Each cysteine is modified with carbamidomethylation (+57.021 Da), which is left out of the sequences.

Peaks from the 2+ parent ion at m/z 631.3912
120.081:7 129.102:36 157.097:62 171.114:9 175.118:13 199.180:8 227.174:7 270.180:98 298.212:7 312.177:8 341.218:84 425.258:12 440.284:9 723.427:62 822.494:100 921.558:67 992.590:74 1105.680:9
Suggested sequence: (+43.01)-LLAVVNALLHR, 90%
Modified residues: carbamylation on the N-terminus
Molecular formula: C57H100N18O14
Cleavages seen: 8 of 10
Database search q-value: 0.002
Interpreted peaks:
m/z 129.102: a1
m/z 157.097: b1
m/z 171.114: int(AV)
m/z 175.118: y1
m/z 199.180: int(LL-CO)
m/z 227.174: int(LL)
m/z 270.180: b2
m/z 298.212: int(ALL)
m/z 312.177: y2
m/z 341.218: b3
m/z 425.258: y3
m/z 440.284: b4
m/z 723.427: y6
m/z 822.494: y7
m/z 921.558: y8
m/z 992.590: y9
m/z 1105.680: y10

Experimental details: Protease for the digest: trypsin. Acquisition was done on Q Exactive.